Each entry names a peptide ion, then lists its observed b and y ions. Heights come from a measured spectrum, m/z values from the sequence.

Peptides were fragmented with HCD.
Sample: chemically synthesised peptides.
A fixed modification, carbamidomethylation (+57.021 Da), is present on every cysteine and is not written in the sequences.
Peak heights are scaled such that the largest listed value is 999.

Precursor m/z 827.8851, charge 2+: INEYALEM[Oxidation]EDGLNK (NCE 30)
147.113 | 120 = y1
228.134 | 819 = b2
261.156 | 290 = y2
357.177 | 999 = b3
431.261 | 430 = y4
520.240 | 110 = b4
532.750 | 30 = y9++
546.288 | 240 = y5
568.269 | 40 = y10++
591.277 | 210 = b5
649.800 | 100 = y11++
675.331 | 210 = y6
822.366 | 380 = y7
833.404 | 40 = b7
951.409 | 799 = y8
1064.493 | 919 = y9
1135.530 | 939 = y10
1298.593 | 509 = y11
1427.636 | 340 = y12
1541.679 | 40 = y13

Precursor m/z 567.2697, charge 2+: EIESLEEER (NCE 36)
175.119 | 330 = y1
243.134 | 220 = b2
304.162 | 460 = y2
372.177 | 40 = b3
433.204 | 360 = y3
459.209 | 20 = b4
562.247 | 719 = y4
675.331 | 430 = y5
762.363 | 979 = y6
891.405 | 999 = y7
1004.490 | 30 = y8

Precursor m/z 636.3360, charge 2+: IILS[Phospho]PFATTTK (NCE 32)
147.113 | 210 = y1
227.175 | 759 = b2
248.160 | 110 = y2
349.208 | 80 = y3
383.211 | 90 = y7++
450.256 | 190 = y4
521.293 | 260 = y5
523.252 | 539 = y9++
668.361 | 180 = y6
765.414 | 999 = y7
932.412 | 190 = y8
1045.497 | 340 = y9

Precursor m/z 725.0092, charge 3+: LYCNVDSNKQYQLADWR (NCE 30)
175.119 | 140 = y1
277.155 | 290 = b2
361.198 | 999 = y2
437.185 | 270 = b3
476.225 | 200 = y3
547.262 | 420 = y4
660.346 | 450 = y5
661.336 | 190 = y10++
762.365 | 100 = y12++
788.405 | 410 = y6
868.921 | 60 = y14++
948.937 | 210 = y15++
951.468 | 559 = y7
1079.527 | 240 = y8

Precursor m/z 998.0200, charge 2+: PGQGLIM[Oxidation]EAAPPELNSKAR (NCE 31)
175.119 | 46 = y1
246.156 | 34 = y2
283.140 | 138 = b3
340.162 | 103 = b4
374.251 | 11 = y3
453.246 | 230 = b5
461.283 | 23 = y4
566.330 | 126 = b6
575.326 | 34 = y5
688.410 | 69 = y6
713.365 | 46 = b7
817.453 | 11 = y7
842.408 | 57 = b8
856.954 | 11 = y16++
913.445 | 80 = b9
914.505 | 80 = y8
920.983 | 23 = y17++
949.494 | 23 = y18++
984.482 | 195 = b10
1011.558 | 999 = y9
1081.535 | 11 = b11
1082.595 | 253 = y10
1153.632 | 195 = y11
1282.675 | 126 = y12
1429.710 | 138 = y13
1542.794 | 57 = y14
1712.900 | 11 = y16